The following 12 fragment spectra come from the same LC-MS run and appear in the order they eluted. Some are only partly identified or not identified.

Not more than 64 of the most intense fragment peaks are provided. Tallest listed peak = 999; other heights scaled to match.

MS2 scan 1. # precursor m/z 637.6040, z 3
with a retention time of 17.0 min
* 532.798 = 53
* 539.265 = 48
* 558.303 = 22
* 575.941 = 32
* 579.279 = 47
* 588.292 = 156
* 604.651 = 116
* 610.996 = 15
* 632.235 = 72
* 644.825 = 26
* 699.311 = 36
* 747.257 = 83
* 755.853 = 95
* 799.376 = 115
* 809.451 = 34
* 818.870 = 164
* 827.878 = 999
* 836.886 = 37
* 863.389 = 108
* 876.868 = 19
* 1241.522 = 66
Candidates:
1. SAGSLRPS(ph)QSLDC(cam)C(cam)HR, toss-up, 50%
2. SAGSLRPSQS(ph)LDC(cam)C(cam)HR, toss-up, 45%
The peaks do not settle the modification site.
Protein match: DENN domain-containing protein 1C (DENND1C, Q8IV53)
Precursor neutral mass: 1909.790 Da
Peaks accounted for, taking the likeliest candidate: {"y4": 632.235, "y11-H3PO4 2+": 699.311, "y5": 747.257, "y12-H3PO4 2+": 755.853, "y13-H3PO4 2+": 799.376, "y14-H3PO4 2+": 827.878, "y15-H3PO4 2+": 863.389, "y14 2+": 876.868, "y10-H3PO4": 1241.522}

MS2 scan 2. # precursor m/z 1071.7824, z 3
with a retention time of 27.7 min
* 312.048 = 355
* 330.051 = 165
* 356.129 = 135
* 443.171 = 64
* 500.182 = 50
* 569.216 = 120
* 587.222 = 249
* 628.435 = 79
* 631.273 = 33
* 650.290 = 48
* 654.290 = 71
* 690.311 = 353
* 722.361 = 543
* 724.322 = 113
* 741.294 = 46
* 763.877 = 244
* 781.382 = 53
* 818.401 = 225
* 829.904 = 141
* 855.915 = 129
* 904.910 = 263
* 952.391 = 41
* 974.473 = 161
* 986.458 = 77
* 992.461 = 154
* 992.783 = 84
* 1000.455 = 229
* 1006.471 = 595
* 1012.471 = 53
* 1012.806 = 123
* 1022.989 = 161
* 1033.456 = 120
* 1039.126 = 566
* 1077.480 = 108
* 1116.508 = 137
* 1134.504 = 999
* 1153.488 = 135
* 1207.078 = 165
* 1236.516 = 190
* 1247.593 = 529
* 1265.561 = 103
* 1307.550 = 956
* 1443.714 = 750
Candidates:
1. SHMSGSPGPGGS(ph)NTAPST(ph)PVIGGSDKPGMEEK, toss-up, 55%
2. SHMSGSPGPGGSNT(ph)APST(ph)PVIGGSDKPGMEEK, long shot, 30%
The peaks do not settle the modification site.
Protein match: Extended synaptotagmin-2 (ESYT2, A0FGR8)
Precursor neutral mass: 3212.325 Da
Peaks accounted for, taking the likeliest candidate: {"b4": 443.171, "b5": 500.182, "b6-H2O": 569.216, "b6": 587.222, "y6": 690.311, "y14 2+": 722.361, "b8": 741.294, "y15-H3PO4 2+": 763.877, "y7": 818.401, "y17-H3PO4 2+": 855.915, "y17 2+": 904.910, "b11": 952.391, "precursor-H3PO4 3+": 1039.126, "y10": 1077.480, "y11-H2O": 1116.508, "y11": 1134.504, "b14-H3PO4": 1236.516, "y12": 1247.593, "b15-H3PO4": 1307.550, "y14": 1443.714}

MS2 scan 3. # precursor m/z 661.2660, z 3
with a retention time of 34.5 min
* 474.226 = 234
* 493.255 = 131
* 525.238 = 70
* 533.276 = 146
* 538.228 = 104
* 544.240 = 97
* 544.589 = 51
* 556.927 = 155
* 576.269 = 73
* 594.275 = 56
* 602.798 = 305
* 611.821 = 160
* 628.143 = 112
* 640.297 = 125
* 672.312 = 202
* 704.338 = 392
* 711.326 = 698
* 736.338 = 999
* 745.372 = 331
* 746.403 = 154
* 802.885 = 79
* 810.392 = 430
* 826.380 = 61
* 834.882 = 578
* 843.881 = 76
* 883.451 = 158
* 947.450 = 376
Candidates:
1. VGS(ph)AS(ph)SEGSIHVAM(ox)GNFR, long shot, 30%
2. VGS(ph)ASS(ph)EGSIHVAM(ox)GNFR, long shot, 30%
3. VGSAS(ph)S(ph)EGSIHVAM(ox)GNFR, long shot, 25%
The peaks do not settle the modification site.
Protein match: RAS protein activator like-3 (RASAL3, Q86YV0)
Precursor neutral mass: 1980.776 Da
Peaks accounted for, taking the likeliest candidate: {"y8 2+": 474.226, "y4": 493.255, "y11 2+": 602.798, "y5": 640.297, "y6": 711.326, "y7": 810.392, "y8-CH4SO": 883.451, "y8": 947.450}

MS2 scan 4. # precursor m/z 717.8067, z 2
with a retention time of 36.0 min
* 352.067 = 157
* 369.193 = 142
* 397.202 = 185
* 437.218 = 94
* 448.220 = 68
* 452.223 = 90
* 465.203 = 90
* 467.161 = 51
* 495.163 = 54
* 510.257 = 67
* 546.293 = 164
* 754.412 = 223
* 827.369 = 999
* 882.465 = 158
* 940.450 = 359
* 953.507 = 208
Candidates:
1. NS(ph)NVIPYDYNR, very likely, 90%
Intensity explained: 48%
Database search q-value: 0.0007
Protein match: Receptor-type tyrosine-protein phosphatase C (PTPRC, P08575)
Precursor neutral mass: 1433.599 Da
Peaks accounted for: {"y3": 452.223, "b4": 495.163, "y6": 827.369, "y7": 940.450}

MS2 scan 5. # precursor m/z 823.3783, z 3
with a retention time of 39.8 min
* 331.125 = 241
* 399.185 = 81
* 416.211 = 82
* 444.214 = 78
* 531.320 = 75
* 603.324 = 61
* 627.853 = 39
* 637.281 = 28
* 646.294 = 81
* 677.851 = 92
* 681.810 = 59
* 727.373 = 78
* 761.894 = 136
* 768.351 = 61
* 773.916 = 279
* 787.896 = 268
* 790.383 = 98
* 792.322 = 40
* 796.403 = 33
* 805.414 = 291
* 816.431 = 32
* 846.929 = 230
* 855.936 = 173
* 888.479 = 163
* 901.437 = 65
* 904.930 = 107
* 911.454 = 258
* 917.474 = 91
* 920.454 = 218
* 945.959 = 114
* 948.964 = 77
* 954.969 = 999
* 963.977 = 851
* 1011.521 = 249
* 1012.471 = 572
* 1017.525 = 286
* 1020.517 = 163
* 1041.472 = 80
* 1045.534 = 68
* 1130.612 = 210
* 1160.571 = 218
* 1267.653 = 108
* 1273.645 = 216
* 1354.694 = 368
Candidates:
1. GSDALSETSS(ph)VSHIEDLEKVER, very likely, 85%
2. GSDALSETS(ph)SVSHIEDLEKVER, long shot, 15%
The peaks do not settle the modification site.
Intensity explained: 46%
Protein match: Pyridoxal-dependent decarboxylase domain-containing protein 1 (PDXDC1, Q6P996)
Precursor neutral mass: 2467.113 Da
Peaks accounted for, taking the likeliest candidate: {"b4": 331.125, "a5": 416.211, "b5": 444.214, "y4": 531.320, "y11 2+": 677.851, "y12 2+": 727.373, "y13-H3PO4 2+": 761.894, "y14-H3PO4 2+": 805.414, "y15-H3PO4 2+": 855.936, "y7": 888.479, "y15 2+": 904.930, "y16-H3PO4 2+": 920.454, "y17-H3PO4 2+": 963.977, "y8": 1017.525, "y18-H3PO4 2+": 1020.517, "y9": 1130.612, "y10": 1267.653, "y11": 1354.694}

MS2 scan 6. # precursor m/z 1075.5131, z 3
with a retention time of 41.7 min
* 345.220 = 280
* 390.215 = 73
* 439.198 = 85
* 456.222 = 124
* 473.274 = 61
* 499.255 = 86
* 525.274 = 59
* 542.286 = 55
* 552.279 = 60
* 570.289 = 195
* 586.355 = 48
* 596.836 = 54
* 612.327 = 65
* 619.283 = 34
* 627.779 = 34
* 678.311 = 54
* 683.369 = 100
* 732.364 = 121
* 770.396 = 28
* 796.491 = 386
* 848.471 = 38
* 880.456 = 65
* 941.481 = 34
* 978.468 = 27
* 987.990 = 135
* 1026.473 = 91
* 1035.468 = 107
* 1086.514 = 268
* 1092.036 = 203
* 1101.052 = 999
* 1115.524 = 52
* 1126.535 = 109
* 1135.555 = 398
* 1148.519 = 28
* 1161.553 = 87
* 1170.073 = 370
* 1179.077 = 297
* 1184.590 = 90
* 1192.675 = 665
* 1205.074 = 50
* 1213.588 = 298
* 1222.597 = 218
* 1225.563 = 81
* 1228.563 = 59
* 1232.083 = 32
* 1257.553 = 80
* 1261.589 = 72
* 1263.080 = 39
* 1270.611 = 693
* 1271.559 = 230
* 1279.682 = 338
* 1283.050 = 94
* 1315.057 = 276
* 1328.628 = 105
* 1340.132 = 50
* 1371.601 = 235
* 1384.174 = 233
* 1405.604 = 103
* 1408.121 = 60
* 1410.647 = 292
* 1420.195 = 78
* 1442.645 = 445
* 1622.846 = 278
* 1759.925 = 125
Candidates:
1. GAAAADLLSSS(ph)PESQHGGTQSPGGGQPLLQPTK, very likely, 85%
Intensity explained: 47%
Protein match: Tyrosine-protein phosphatase non-receptor type 23 (PTPN23, Q9H3S7)
Precursor neutral mass: 3223.517 Da
Peaks accounted for: {"b6-H2O": 439.198, "y4": 473.274, "b7-H2O": 552.279, "b7": 570.289, "y5": 586.355, "y12 2+": 596.836, "b8": 683.369, "b9": 770.396, "y7": 796.491, "y18 2+": 880.456, "y20 2+": 987.990, "y22-H2O 2+": 1092.036, "y22 2+": 1101.052, "y23-H3PO4 2+": 1135.555, "y24-H3PO4 2+": 1179.077, "y12": 1192.675, "y25-H3PO4 2+": 1222.597, "y25-NH3 2+": 1263.080, "y25 2+": 1271.559, "y13": 1279.682, "y17": 1622.846, "y18": 1759.925}

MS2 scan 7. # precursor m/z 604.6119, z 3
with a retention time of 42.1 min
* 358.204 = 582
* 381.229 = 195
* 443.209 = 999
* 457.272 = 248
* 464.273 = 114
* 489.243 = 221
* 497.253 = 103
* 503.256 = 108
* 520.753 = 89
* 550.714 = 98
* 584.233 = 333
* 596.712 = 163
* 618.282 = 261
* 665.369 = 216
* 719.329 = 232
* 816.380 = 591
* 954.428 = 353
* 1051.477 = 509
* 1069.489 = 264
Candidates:
1. STPFIVPSS(ph)PTEQEGR, likely, 80%
2. STPFIVPS(ph)SPTEQEGR, long shot, 10%
The peaks do not settle the modification site.
Protein match: TP53-binding protein 1 (TP53BP1, Q12888)
Precursor neutral mass: 1810.814 Da
Peaks accounted for, taking the likeliest candidate: {"y8-H3PO4 2+": 443.209, "y4": 489.243, "y10 2+": 584.233, "y5": 618.282, "y6": 719.329, "y7": 816.380, "y10-H3PO4": 1069.489}

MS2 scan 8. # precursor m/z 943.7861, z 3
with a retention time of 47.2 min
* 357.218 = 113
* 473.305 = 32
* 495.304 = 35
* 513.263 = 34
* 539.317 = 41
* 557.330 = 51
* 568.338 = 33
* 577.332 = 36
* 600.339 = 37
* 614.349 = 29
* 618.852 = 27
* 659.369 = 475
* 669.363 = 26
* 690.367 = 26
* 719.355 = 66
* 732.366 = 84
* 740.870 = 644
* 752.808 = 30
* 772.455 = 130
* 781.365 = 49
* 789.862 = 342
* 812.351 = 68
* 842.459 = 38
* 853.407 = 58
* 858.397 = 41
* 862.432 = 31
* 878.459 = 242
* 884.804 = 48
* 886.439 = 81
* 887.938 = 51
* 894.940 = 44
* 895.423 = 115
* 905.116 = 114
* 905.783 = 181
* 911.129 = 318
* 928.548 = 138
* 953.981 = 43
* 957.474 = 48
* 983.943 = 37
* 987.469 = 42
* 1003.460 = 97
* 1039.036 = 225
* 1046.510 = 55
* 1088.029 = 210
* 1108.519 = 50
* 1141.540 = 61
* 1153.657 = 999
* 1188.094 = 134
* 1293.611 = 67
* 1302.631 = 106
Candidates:
1. KDLSLGLDDS(ph)RTNT(ph)PQGVLPSSQLK, toss-up, 55%
2. KDLSLGLDDSRT(ph)NT(ph)PQGVLPSSQLK, long shot, 30%
The peaks do not settle the modification site.
Protein match: Cyclin-dependent kinase 13 (CDK13, Q14004)
Precursor neutral mass: 2828.336 Da
Peaks accounted for, taking the likeliest candidate: {"PSSQL internal": 513.263, "b5-H2O": 539.317, "b5": 557.330, "y11 2+": 577.332, "b6": 614.349, "y12-H3PO4 2+": 618.852, "y6": 659.369, "y7": 772.455, "b14-H3PO4 2+": 789.862, "b8": 842.459, "y16-H3PO4 2+": 887.938, "precursor-H3PO4 3+": 911.129, "y9": 928.548, "y20-H3PO4 2+": 1088.029, "y11": 1153.657, "y22-H3PO4 2+": 1188.094, "y23 2+": 1293.611}

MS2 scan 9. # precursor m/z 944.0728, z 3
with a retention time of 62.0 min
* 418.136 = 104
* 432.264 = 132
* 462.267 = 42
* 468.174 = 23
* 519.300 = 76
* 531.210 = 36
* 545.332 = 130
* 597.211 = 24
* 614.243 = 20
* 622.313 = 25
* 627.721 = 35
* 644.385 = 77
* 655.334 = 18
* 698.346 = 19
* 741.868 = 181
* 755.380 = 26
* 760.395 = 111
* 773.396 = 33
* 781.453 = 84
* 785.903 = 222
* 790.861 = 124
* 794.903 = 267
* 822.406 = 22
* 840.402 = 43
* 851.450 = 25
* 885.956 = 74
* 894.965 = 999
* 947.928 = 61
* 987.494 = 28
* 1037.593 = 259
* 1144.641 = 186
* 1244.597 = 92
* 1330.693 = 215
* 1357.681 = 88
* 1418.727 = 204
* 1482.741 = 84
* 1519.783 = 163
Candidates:
1. (ac)-MEDLDQS(ph)PLVSSSDS(ph)PPRPQPAFK, toss-up, 55%
2. (ac)-MEDLDQS(ph)PLVSS(ph)SDSPPRPQPAFK, long shot, 15%
3. (ac)-MEDLDQS(ph)PLVSSS(ph)DSPPRPQPAFK, long shot, 15%
The peaks do not settle the modification site.
Protein match: Reticulon-4 (RTN4, Q9NQC3)
Precursor neutral mass: 2829.197 Da
Peaks accounted for, taking the likeliest candidate: {"y4": 462.267, "y9 2+": 519.300, "b4": 531.210, "y13-H3PO4 2+": 698.346, "y14-H3PO4 2+": 741.868, "y14 2+": 790.861, "y15 2+": 840.402, "y9": 1037.593, "y14-H3PO4": 1482.741}

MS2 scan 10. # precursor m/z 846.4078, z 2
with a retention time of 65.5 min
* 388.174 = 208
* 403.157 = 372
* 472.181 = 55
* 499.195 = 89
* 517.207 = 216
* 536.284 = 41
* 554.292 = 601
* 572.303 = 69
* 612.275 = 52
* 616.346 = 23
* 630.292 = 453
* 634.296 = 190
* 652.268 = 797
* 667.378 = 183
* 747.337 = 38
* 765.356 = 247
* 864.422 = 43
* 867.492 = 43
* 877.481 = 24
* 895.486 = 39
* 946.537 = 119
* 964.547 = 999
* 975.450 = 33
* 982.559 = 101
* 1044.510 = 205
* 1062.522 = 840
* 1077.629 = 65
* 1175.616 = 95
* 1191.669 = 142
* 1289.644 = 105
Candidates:
1. (ac)-SC(cam)INLPTVLPGS(ph)PSK, likely, 75%
2. (ac)-SC(cam)INLPTVLPGSPS(ph)K, long shot, 25%
The peaks do not settle the modification site.
Protein match: Thymidine kinase, cytosolic (TK1, P04183)
Precursor neutral mass: 1690.801 Da
Peaks accounted for, taking the likeliest candidate: {"b4-H2O": 499.195, "b4": 517.207, "y6-H3PO4": 554.292, "b5-H2O": 612.275, "b5": 630.292, "y6": 652.268, "y7-H3PO4": 667.378, "y7-H2O": 747.337, "y7": 765.356, "y8": 864.422, "y9-H3PO4": 867.492, "y10-H3PO4": 964.547, "y10-H2O": 1044.510, "y10": 1062.522, "y11-H3PO4": 1077.629, "y11": 1175.616, "y12-H3PO4": 1191.669, "y12": 1289.644}

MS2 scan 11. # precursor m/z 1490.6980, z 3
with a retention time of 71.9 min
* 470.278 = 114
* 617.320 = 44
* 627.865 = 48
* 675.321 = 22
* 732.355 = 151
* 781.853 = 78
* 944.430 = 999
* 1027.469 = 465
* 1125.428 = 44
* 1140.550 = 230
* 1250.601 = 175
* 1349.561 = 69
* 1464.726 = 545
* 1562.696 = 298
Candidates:
1. QVVPPFKPNISGEFGLDNFDSQFTNEPVQLT(ph)PDDDDIVR, toss-up, 60%
Precursor neutral mass: 4469.072 Da
Peaks accounted for: {"y5": 617.320, "y6": 732.355, "y13 2+": 781.853, "y8": 944.430, "y17 2+": 1027.469, "y9": 1125.428, "y10-H3PO4": 1140.550, "y11-NH3": 1349.561, "y13-H3PO4": 1464.726, "y13": 1562.696}

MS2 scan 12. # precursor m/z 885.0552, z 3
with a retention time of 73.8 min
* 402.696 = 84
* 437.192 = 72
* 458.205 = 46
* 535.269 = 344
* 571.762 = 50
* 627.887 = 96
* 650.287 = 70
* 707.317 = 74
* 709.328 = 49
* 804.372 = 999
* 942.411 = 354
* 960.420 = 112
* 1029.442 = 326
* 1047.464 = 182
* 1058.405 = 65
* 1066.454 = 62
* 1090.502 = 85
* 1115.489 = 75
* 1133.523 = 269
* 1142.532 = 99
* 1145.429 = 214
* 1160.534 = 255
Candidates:
1. SESGGLGVSMVEYVLSSS(ph)PGDSC(cam)LR, likely, 75%
2. SESGGLGVSMVEYVLSS(ph)SPGDSC(cam)LR, long shot, 15%
The peaks do not settle the modification site.
Protein match: Pumilio homolog 1 (PUM1, Q14671)
Precursor neutral mass: 2652.144 Da
Peaks accounted for, taking the likeliest candidate: {"y4": 535.269, "y6": 707.317, "y7": 804.372, "y9-H3PO4": 960.420, "y10-H3PO4": 1047.464, "y9": 1058.405, "b12": 1133.523, "y10": 1145.429, "y11-H3PO4": 1160.534}

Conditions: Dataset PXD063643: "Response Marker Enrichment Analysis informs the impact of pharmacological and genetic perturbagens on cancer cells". In terms of species, the sample is from Homo sapiens. This study builds and validates an enrichment method, Response Marker Enrichment Analysis, for inferring the effects of drugs on cancer cells from proteomics data. In this phosphoproteomics set, three acute myeloid leukaemia cell lines (P31/FUJ, MV4-11, HL-60) were treated with cytarabine for 2, 6 or 24 hours or left as controls, in triplicate, to build compound activity marker signatures. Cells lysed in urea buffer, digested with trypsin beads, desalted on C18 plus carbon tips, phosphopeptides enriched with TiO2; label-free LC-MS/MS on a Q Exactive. Sample conditions: strain: P31/FUJ; material: acute myeloid leukaemia cell line cells; health: acute myeloid leukaemia; treatment: cytarabine; dose: 2 µM; time: 6 h; extract: phosphopeptide enrichment (TiO2). Digestion protease: trypsin. Run on Q Exactive.